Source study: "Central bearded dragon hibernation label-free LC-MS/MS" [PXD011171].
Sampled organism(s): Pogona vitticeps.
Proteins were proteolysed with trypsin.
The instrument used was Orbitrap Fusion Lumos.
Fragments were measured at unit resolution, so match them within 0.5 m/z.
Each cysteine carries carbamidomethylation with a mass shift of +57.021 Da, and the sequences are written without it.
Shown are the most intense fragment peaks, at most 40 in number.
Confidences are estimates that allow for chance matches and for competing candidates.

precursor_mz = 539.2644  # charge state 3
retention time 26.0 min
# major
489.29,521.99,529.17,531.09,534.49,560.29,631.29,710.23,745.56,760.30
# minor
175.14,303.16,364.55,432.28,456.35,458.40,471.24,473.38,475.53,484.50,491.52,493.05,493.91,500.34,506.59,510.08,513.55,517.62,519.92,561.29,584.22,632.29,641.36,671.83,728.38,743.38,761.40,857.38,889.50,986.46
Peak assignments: y1 at 175.14; y2 at 303.16; b8(2+) at 364.55; y3 at 432.28; b5 at 456.35; y4-H2O at 471.24; y4 at 489.29; b11-H2O(2+) at 519.92; b11(2+) at 529.17; y5 at 560.29; y5 13C at 561.29; y6 at 631.29; y6 13C at 632.29; b7 at 641.36; b8 at 728.38; y7-NH3 at 743.38; y7 at 760.30; y7 13C at 761.40
ID: KAGQAQGSQEAAGEQR (prob. 99%)
Mods: none | Molecular formula: C63H106N24O26 | Monoisotopic mass: 1614.7710 Da | Error: +0.2 ppm | Bonds covered: 10 of 15 | Taxon: Pogona vitticeps | Measured neutral mass: 1614.771 Da | Residues whose order the peaks leave open: K1-A5, Q6-G7